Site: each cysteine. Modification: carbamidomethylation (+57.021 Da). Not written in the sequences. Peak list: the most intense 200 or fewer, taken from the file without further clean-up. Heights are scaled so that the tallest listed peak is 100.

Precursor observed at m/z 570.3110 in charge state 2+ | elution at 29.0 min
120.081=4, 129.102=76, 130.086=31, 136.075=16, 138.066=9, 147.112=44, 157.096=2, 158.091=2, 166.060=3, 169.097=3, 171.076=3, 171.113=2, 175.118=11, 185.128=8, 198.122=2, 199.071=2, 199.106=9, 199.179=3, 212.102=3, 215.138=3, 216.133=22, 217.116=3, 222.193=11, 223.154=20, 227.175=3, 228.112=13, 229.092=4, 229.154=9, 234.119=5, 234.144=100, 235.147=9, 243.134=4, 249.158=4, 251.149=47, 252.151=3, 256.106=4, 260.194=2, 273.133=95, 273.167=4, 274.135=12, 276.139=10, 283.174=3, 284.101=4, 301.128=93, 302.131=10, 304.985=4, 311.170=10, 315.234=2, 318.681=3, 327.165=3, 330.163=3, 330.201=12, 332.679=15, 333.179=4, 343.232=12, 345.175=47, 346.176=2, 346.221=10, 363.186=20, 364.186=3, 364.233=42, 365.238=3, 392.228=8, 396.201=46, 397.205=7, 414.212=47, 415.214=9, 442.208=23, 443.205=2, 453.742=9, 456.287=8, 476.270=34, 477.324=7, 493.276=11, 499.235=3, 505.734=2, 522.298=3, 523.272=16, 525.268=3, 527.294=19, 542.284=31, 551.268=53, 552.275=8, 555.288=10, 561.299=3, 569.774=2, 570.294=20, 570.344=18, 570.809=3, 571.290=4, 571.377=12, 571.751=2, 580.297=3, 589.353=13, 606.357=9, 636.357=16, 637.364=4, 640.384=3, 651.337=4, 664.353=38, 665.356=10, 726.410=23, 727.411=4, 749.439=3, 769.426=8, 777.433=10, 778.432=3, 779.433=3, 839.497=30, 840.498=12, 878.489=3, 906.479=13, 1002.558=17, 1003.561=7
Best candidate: HYLHIIESK
Probability: 99%
Modified residues: none | Elemental formula: C53H82N14O14 | Theoretical neutral mass: 1138.6135 Da | Mass error: -5.3 ppm | Matched intensity: 76% | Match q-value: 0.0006 | Protein: Phenylalanine--tRNA ligase beta subunit (Farsb, Q9WUA2) | Location: 209-217 | Species: Mus musculus
Peak assignments: 129.102 y1-H2O, 130.086 y1-NH3, 136.075 imm(Y), 147.112 y1, 199.179 internal-II-CO, 215.138 internal-IE-CO, 216.133 y2-H2O, 217.116 y2-NH3, 223.154 internal-LH-CO, 227.175 internal-II, 234.144 y2, 235.147 y2 iso1, 243.134 internal-IE, 251.149 internal-LH, 252.151 internal-LH iso1, 273.133 a2, 274.135 a2 iso1, 276.139 b4^2, 301.128 b2, 302.131 b2 iso1, 330.163 internal-IES, 332.679 b5^2, 333.179 b5^2 iso1, 345.175 y3-H2O, 346.176 y3-H2O iso1, 363.186 y3, 364.186 y3 iso1, 364.233 internal-LHI, 365.238 internal-LHI iso1, 396.201 b3-H2O, 397.205 b3-H2O iso1, 414.212 b3, 415.214 b3 iso1, 453.742 b7^2, 476.270 y4, 493.276 internal-HIIE, 523.272 a4, 527.294 internal-YLHI, 551.268 b4, 552.275 b4 iso1, 589.353 y5, 636.357 a5, 637.364 a5 iso1, 664.353 b5, 665.356 b5 iso1, 726.410 y6, 727.411 y6 iso1, 749.439 a6, 777.433 b6, 778.432 b6 iso1, 779.433 b6 iso2, 839.497 y7, 840.498 y7 iso1, 878.489 a7, 906.479 b7, 1002.558 y8, 1003.561 y8 iso1

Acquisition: The sample under study is from Mus musculus. Experimental condition: material: male germ cells; fraction: fraction 3. The peptides come from proteins digested with trypsin. Tandem mass spectra were obtained on Q Exactive HF by means of HCD fragmentation.